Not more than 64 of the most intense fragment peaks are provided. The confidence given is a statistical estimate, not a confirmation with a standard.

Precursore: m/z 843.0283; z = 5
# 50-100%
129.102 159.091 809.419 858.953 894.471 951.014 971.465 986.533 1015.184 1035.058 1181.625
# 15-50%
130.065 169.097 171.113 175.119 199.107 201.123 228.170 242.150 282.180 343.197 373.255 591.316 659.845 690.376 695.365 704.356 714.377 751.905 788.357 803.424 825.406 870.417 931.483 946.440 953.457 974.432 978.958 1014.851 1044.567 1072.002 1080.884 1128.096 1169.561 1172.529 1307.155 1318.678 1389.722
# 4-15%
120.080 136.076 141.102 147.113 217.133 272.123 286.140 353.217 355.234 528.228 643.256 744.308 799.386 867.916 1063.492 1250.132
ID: VKDPTEEATPTPFGKDQDWPALAVDLAHHLQVSEDVVR (confident, 98%)
Elemental formula: C187H288N50O61 | Calculated monoisotopic mass: 4210.0971 Da | Error: +1.9 ppm
Ions assigned: 894.47 = y16++, 1035.06 = y19++, 858.95 = y15++, 1015.18 = y27+++ iso1, 159.09 = immonium W, 986.53 = y18++, 951.01 = y17++, 809.42 = y14++, 971.47 = b9, 1181.63 = y10, 659.85 = y11++, 931.48 = y8, 1044.57 = y9, 175.12 = y1, 870.42 = b8, 978.96 = b18++, 751.91 = y13++, 373.26 = y3, 1014.85 = y27+++, 169.10 = int(PA), 199.11 = int(PT), 1318.68 = y11, 343.20 = b3, 228.17 = b2, 171.11 = int(AV), 704.36 = y6, 695.37 = y12++, 242.15 = int(LQ), 1072.00 = b19++, 591.32 = y10++, 1169.56 = b11, 953.46 = b9-H2O, 1080.88 = y29+++, 803.42 = y7, 282.18 = int(PAL), 1128.10 = y20++, 690.38 = y19+++, 1389.72 = y12, 1307.16 = y23++, 799.39 = b7, 141.10 = int(PA-CO), 353.22 = int(PALA), 286.14 = int(AVD), 528.23 = int(PTEEA), 1063.49 = b19-NH3++, 120.08 = immonium F, 355.23 = int(ALAV)

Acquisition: This sample is of Homo sapiens origin. Sample details: clinical group: histologically normal; time: fetal; material: testis; extract: basic reversed-phase peptide fractionation; method: basic reversed-phase fractionation, LTQ Orbitrap Elite; fraction: 25. The digestion used trypsin. The data were collected using HCD fragmentation.